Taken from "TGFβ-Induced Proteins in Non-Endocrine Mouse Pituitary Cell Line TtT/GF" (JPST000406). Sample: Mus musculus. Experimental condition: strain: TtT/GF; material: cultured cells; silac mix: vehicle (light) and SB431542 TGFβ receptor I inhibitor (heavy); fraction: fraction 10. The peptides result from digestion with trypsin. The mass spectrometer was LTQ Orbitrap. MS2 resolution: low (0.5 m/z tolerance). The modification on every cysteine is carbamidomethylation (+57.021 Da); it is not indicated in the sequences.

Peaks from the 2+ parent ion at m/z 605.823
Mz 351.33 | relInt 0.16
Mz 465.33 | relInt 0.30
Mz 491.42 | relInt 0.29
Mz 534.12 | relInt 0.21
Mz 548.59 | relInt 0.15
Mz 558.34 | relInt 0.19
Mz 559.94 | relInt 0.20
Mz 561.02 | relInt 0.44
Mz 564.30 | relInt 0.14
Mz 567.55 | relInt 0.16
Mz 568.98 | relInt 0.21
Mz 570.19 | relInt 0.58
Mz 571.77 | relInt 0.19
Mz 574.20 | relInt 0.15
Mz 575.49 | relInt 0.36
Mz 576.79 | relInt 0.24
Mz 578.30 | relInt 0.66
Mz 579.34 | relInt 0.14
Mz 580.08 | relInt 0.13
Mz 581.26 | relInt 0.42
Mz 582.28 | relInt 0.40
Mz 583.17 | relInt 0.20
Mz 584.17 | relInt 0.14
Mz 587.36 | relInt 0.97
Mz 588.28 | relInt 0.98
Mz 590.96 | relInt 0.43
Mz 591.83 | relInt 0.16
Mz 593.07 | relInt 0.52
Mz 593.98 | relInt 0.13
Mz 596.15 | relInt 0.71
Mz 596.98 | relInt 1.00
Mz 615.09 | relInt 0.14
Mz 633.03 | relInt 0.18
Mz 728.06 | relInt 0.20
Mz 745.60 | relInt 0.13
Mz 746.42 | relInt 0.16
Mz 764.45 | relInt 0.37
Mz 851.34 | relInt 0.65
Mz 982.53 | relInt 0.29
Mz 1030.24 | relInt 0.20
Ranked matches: {"DLMSWINGIR[+6.0201]": "99%"}
Formula: C47[13C]6H85N15O15S
Share of listed intensity explained: 30%
Backbone bonds with an ion: 7 of 9
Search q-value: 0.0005
Precursor neutral mass: 1209.631 Da
Peaks accounted for: 596.98 -> prec-H2O++, 578.30 -> y5, 851.34 -> y7, 764.45 -> y6, 465.33 -> y4, 982.53 -> y8, 746.42 -> b6, 351.33 -> y3, 548.59 -> y9++, 579.34 -> y5 13C, 615.09 -> b5-H2O